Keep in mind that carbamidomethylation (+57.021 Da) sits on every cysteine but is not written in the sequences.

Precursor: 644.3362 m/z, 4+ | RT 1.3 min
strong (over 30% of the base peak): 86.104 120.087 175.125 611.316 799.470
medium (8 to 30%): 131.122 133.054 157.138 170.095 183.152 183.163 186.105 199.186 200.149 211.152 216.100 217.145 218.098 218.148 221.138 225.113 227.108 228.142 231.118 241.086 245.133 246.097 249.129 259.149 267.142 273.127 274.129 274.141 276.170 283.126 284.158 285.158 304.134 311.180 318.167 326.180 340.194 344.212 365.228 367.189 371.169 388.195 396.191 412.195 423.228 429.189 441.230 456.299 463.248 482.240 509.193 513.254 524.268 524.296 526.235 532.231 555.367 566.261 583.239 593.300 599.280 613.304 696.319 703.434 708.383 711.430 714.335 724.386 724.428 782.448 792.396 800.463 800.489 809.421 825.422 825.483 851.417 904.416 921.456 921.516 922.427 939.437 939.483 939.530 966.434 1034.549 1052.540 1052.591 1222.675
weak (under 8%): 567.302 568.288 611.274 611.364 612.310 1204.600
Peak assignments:
y1 175.13
y2-NH3 259.15
b2 274.13
y2 276.17
NIG internal 285.16
b3 371.17
y3 423.23
PIET internal 441.23
y4 524.30
y5-H2O 593.30
y5 611.32
y5 M+1 612.31
b5 613.30
b6-H2O 696.32
b6 714.34
y6 724.39
y15-NH3^2 809.42
y7 825.42
y8-H2O 921.46
b8-H2O 922.43
y8 939.48
y9-H2O 1034.55
y9 1052.59
y11 1222.68
Putative peptide: ICPIETPEGQNIGLINTLSTFTR
Certainty: 50%
Not ruled out: ICPIETPEGQNIGLLNTLSTFTR (confidence 50%)

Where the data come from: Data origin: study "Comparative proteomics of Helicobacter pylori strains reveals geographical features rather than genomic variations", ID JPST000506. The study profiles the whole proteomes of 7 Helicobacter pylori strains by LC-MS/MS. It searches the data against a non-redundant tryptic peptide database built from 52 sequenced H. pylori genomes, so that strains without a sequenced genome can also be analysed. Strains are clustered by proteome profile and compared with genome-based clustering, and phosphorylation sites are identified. Sample details: organism: Helicobacter pylori. Digestion protease: trypsin.